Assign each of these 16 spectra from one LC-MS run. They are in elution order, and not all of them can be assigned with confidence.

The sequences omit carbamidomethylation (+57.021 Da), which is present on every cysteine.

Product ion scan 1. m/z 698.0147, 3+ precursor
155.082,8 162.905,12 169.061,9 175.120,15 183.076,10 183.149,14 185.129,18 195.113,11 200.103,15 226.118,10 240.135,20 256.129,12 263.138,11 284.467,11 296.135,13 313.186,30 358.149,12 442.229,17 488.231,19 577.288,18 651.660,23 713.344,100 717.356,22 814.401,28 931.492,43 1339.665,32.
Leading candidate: LAQANPASPGDQKTPGAPEN[Deamidated]K [0.85]
Modified residues: deamidation on N20; Formula: C88H142N26O33; Bonds covered: 6 of 20
Identified fragments:
  488.231 y4
  713.344 y7
  814.401 y8
  1339.665 y13
  185.129 b2
  313.186 b3
  155.082 int PG
  200.103 int AQ
  226.118 int PGA
  256.129 int PAS

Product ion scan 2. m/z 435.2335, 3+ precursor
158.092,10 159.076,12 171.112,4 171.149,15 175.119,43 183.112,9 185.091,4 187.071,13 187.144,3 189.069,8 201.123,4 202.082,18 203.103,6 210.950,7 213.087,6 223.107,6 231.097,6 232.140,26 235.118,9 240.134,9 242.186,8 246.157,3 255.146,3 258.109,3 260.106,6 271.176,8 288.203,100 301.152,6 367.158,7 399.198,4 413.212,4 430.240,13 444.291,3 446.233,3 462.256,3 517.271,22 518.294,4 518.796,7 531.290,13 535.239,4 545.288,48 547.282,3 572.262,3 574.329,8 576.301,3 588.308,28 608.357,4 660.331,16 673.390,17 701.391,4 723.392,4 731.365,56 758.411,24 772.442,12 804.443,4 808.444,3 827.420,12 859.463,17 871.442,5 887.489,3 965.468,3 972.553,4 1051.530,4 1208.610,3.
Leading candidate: AAGMLKAEGADIR at M+1 [0.99]
Modified residues: none; Formula: C54H95N17O18S; Bonds covered: 7 of 12
Identified fragments:
  175.119 y1
  288.203 y2
  531.290 y5
  660.331 y6
  731.365 y7
  859.463 y8
  430.240 y8^2+
  972.553 y9
  158.092 y1-17
  271.176 y2-17
  258.109 int AEG
  260.106 int AGM

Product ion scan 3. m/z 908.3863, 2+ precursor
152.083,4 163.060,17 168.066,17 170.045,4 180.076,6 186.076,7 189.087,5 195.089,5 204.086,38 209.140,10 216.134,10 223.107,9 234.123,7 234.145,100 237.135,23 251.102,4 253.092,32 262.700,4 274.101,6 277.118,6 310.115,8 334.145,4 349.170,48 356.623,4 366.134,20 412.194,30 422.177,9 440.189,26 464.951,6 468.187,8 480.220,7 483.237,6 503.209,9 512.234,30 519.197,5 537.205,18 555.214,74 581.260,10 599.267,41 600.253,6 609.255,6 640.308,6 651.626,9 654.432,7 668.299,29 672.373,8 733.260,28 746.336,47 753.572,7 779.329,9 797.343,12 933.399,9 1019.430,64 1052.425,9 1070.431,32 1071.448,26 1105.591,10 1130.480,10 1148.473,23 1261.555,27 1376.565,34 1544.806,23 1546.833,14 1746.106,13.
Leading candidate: STGGHDLESGEFSYDSK [0.99]
Modified residues: none; Formula: C76H110N20O32; Bonds covered: 10 of 16
Identified fragments:
  234.145 y2
  349.170 y3
  512.234 y4
  599.267 y5
  746.336 y6
  1019.430 y9
  1148.473 y10
  1261.555 y11
  189.087 b2
  440.189 b5
  555.214 b6
  668.299 b7
  797.343 b8
  1070.431 b11
  609.255 b12^2+
  216.134 y2-18
  581.260 y5-18
  422.177 b5-18
  537.205 b6-18
  779.329 b8-18
  1052.425 b11-18
  600.253 b12-18^2+
  412.194 a5
  640.308 a7
  195.089 int GH
  223.107 int SY-28
  251.102 int SY
  253.092 int HD
  274.101 int ESG
  277.118 int EF
  310.115 int GHD

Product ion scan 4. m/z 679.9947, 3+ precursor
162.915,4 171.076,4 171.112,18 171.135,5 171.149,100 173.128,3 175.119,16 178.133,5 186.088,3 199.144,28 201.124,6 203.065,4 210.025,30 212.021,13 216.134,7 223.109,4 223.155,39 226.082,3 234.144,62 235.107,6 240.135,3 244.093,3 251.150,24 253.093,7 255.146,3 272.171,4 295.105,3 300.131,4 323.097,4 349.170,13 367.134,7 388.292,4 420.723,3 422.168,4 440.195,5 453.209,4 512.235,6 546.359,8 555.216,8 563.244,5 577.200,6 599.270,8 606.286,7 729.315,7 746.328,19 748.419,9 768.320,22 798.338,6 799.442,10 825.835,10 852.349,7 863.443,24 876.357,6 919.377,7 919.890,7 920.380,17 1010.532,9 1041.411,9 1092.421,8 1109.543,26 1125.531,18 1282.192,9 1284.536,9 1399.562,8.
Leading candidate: AVANNQDSIDFDSDSALKK [0.90]
Modified residues: none; Formula: C85H136N24O34; Bonds covered: 6 of 18
Identified fragments:
  388.292 y3
  546.359 y5
  748.419 y7
  863.443 y8
  1125.531 y10
  171.112 b2
  453.209 b5-17

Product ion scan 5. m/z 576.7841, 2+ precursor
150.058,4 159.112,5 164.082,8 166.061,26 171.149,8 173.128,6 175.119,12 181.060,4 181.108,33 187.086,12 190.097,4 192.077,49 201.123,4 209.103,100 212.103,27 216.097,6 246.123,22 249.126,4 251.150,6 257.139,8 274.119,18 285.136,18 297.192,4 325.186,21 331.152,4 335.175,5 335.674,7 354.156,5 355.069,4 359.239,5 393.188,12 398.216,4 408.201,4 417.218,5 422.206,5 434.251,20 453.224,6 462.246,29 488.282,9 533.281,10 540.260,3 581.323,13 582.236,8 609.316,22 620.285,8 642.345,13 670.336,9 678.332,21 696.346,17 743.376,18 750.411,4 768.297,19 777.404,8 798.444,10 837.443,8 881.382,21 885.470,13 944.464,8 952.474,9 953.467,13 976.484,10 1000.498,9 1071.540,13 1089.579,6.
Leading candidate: AHPNIHFSVM [0.98]
Modified residues: none; Formula: C52H77N15O13S; Bonds covered: 5 of 9
Identified fragments:
  150.058 y1
  249.126 y2
  620.285 y5
  944.464 y8
  209.103 b2
  533.281 b5
  670.336 b6
  335.674 b6^2+
  181.108 a2
  642.345 a6
  325.186 int PNI
  398.216 int IHF
  462.246 int HPNI
  609.316 int PNIHF
  696.346 int PNIHFS

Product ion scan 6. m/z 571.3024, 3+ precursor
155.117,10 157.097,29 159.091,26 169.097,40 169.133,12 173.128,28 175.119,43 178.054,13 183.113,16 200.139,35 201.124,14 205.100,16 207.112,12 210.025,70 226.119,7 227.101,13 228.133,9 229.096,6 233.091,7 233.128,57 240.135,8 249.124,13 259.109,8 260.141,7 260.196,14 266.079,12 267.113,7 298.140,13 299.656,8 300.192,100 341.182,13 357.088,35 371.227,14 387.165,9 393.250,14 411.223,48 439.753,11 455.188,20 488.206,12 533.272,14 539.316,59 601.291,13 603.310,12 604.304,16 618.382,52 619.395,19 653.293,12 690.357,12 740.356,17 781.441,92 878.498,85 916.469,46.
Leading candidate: AKEFGAETPYGSTLIK [0.90]
Modified residues: none; Formula: C78H122N18O25; Bonds covered: 7 of 15
Identified fragments:
  260.196 y2
  618.382 y6
  781.441 y7
  878.498 y8
  439.753 y8^2+
  200.139 b2
  533.272 b5
  604.304 b6
  183.113 b2-17

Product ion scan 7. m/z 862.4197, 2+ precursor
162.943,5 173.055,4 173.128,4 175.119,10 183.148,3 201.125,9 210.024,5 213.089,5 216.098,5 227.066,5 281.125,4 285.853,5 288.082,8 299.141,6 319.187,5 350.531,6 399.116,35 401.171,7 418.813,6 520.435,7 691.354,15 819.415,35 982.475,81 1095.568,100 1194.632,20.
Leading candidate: EDGDLVLYQSNAMLR [0.90]
Modified residues: none; Formula: C73H118N20O26S; Bonds covered: 6 of 14
Identified fragments:
  175.119 y1
  691.354 y6
  819.415 y7
  982.475 y8
  1095.568 y9
  1194.632 y10
  227.066 b2-18
  399.116 b4-18
  173.055 int DG
  216.098 int QS
  288.082 int DGD

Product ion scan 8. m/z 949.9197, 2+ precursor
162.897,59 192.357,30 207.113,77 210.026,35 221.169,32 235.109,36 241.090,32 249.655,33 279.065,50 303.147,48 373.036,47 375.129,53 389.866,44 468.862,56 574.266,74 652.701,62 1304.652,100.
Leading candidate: SFCSGGGLPESFVSPSHF [0.45]
Identified fragments:
  303.147 y2
  574.266 y5
  235.109 b2
  207.113 a2

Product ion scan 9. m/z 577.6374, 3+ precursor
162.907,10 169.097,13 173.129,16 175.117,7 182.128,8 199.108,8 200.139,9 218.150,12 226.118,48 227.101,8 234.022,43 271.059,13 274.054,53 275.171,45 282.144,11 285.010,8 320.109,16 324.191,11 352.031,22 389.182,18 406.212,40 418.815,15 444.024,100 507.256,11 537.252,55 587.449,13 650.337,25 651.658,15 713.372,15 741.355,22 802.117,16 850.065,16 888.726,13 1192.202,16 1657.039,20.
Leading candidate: APPSPQYLQVIMMGAK [0.90]
Modified residues: none; Formula: C78H127N19O21S2; Bonds covered: 7 of 15
Identified fragments:
  218.150 y2
  275.171 y3
  406.212 y4
  537.252 y5
  650.337 y6
  169.097 b2
  741.355 b7
  200.139 y2-18
  389.182 y4-17
  282.144 int PPS
  320.109 int MMG
  507.256 int PPSPQ

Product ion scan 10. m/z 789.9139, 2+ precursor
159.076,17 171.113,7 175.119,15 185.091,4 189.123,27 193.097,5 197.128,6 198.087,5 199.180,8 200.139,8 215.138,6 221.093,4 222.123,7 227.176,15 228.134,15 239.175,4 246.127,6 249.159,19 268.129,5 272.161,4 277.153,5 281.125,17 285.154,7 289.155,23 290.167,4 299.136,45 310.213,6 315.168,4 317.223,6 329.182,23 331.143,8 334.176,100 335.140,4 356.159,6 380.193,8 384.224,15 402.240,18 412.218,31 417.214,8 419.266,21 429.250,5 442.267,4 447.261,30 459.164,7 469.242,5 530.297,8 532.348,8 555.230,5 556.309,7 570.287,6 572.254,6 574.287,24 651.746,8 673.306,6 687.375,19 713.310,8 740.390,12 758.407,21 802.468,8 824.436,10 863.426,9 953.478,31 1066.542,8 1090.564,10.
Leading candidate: LGYILTCPSNLGTGL [0.85]
Modified residues: only the fixed ones; Formula: C70H115N17O22S; Bonds covered: 6 of 14
Identified fragments:
  189.123 y2
  290.167 y3
  758.407 y8
  171.113 b2
  334.176 b3
  447.261 b4
  272.161 y3-18
  329.182 y4-18
  442.267 y5-18
  556.309 y6-18
  740.390 y8-18
  429.250 b4-18
  419.266 a4
  281.125 int PSN-18
  285.154 int NLG
  299.136 int PSN
  315.168 int SNL
  412.218 int PSNL
  459.164 int CPSN
  469.242 int PSNLG
  570.287 int PSNLGT

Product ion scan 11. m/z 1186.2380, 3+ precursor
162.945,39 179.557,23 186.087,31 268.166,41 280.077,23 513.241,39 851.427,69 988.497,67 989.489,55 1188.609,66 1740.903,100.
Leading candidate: ATIANMCPEYGATAAFFPVDQISIHYLNQTGR [0.60]
Identified fragments:
  851.427 y7
  988.497 y8
  1188.609 y10
  1740.903 y15
  268.166 b3-18
  186.087 int AN

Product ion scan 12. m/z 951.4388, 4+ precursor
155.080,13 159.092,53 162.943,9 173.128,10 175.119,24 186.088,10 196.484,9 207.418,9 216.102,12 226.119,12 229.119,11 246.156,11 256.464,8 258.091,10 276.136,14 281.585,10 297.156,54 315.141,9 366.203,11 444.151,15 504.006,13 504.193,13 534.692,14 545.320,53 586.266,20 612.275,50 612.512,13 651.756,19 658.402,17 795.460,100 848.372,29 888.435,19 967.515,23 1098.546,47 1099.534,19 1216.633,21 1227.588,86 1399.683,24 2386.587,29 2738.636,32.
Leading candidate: ICGTNAEVMPAQWEFQVGPCEGIEMGDHLWIAR at M+1 [0.90]
Modified residues: only the fixed ones; Formula: C166H249N45O50S4; Bonds covered: 8 of 32
Identified fragments:
  175.119 y1
  246.156 y2
  545.320 y4
  658.402 y5
  795.460 y6
  967.515 y8
  1098.546 y9
  1227.588 y10
  155.080 int GP
  186.088 int NA
  229.119 int EV
  258.091 int PC
  276.136 int FQ
  297.156 int PAQ
  444.151 int GPCE
  612.275 int PAQWE
  159.092 Imm-W

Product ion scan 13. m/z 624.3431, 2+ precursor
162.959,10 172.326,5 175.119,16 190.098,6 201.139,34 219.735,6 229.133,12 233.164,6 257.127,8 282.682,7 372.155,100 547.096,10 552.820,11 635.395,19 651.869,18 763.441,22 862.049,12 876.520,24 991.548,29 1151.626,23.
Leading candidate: DQQLQLFISR [0.65]
Identified fragments:
  175.119 y1
  635.395 y5
  763.441 y6
  876.520 y7
  372.155 b3

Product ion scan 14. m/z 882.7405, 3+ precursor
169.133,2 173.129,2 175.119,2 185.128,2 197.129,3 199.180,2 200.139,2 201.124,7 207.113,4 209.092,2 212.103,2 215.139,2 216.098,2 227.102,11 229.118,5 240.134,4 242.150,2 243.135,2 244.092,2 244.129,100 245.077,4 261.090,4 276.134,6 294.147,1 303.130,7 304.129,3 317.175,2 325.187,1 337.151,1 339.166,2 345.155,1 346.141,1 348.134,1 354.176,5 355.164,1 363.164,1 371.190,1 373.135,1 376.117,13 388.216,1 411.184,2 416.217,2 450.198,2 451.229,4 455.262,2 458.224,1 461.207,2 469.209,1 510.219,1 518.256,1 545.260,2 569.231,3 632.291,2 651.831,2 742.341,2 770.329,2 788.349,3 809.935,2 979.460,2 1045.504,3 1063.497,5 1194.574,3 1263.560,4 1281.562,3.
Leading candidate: SSQLEDQKFMSIMEDLASSFQPQ [0.90]
Modified residues: none; Formula: C113H176N28O41S2; Bonds covered: 7 of 22
Identified fragments:
  244.129 y2
  303.130 b3
  416.217 b4
  545.260 b5
  788.349 b7
  1063.497 b9
  1281.562 b11
  227.102 y2-17
  354.176 y3-18
  355.164 y3-17
  770.329 b7-18
  1045.504 b9-18
  1263.560 b11-18
  632.291 b11-18^2+
  388.216 a4
  173.129 int SI-28
  185.128 int LA
  201.124 int SI
  215.139 int LE-28
  216.098 int SQ
  229.118 int DL
  242.150 int QL
  243.135 int LE
  244.092 int DQ
  245.077 int ED
  261.090 int ME
  276.134 int FQ
  345.155 int SFQ-18
  363.164 int SFQ
  371.190 int QLE
  373.135 int EDQ
  376.117 int MED
  450.198 int SSFQ
  458.224 int SQLE
  461.207 int SIME

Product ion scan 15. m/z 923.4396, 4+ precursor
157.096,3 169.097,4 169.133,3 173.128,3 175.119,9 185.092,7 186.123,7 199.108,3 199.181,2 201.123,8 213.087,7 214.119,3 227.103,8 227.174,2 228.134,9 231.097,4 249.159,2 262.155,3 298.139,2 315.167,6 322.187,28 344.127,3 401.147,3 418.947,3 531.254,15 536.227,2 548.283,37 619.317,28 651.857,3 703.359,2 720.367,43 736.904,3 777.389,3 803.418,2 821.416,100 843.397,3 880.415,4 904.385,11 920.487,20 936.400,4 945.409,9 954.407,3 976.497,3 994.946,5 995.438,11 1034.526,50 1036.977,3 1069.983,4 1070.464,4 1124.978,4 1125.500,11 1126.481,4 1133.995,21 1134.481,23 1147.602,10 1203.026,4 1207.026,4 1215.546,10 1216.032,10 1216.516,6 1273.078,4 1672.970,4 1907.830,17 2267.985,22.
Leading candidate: ETMGYTVDCLRDHIDTVMEYLINVTTAPEFR at M+1 [0.90]
Modified residues: only the fixed ones; Formula: C160H249N41O53S3; Bonds covered: 12 of 30
Identified fragments:
  175.119 y1
  322.187 y2
  548.283 y4
  619.317 y5
  720.367 y6
  821.416 y7
  920.487 y8
  1034.526 y9
  1147.602 y10
  231.097 b2
  1907.830 b16
  954.407 b16^2+
  1133.995 b19^2+
  531.254 y4-17
  213.087 b2-18
  344.127 b3-18
  401.147 b4-18
  945.409 b16-18^2+
  994.946 b17-18^2+
  995.438 b17-17^2+
  1124.978 b19-18^2+
  169.097 int AP
  173.128 int TV-28
  186.123 int NV-28
  199.108 int PE-28
  199.181 int LI-28
  201.123 int TV
  214.119 int NV
  227.103 int PE
  227.174 int LI
  228.134 int IN
  298.139 int APE
  315.167 int NVT

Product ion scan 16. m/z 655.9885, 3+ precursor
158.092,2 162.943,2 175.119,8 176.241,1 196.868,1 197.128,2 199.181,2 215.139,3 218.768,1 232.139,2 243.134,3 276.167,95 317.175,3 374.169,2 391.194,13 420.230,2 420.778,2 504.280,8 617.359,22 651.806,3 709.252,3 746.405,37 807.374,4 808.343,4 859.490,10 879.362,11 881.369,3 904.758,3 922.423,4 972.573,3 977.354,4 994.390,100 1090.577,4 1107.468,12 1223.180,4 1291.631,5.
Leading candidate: DGLNEAWADLLELIDTR with a sodium ion in place of a proton (+21.982 Da); the site is not settled [0.90]
Identified fragments:
  175.119 y1
  276.167 y2
  391.194 y3
  504.280 y4
  617.359 y5
  746.405 y6
  859.490 y7
  972.573 y8
  879.362 b8
  994.390 b9
  1107.468 b10
  158.092 y1-17
  374.169 y3-17
  977.354 b9-17
  215.139 int LE-28
  243.134 int LE

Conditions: The study asks how the proteome of the anoxia-tolerant crucian carp responds to anoxia and reoxygenation. Brain, heart and liver from fish kept in normoxia, five days of anoxia, or five days of anoxia plus one day of reoxygenation (six fish per group) were analysed by label-free proteomics. Tissue lysis, acetone precipitation, reduction and alkylation, trypsin digestion, ZipTip C18 cleanup; nano-LC on a 50 cm PepMap C18 column with a Q Exactive, data-dependent top-10 HCD, label-free quantification. Proteolysis was carried out with trypsin. Spectra from Q Exactive.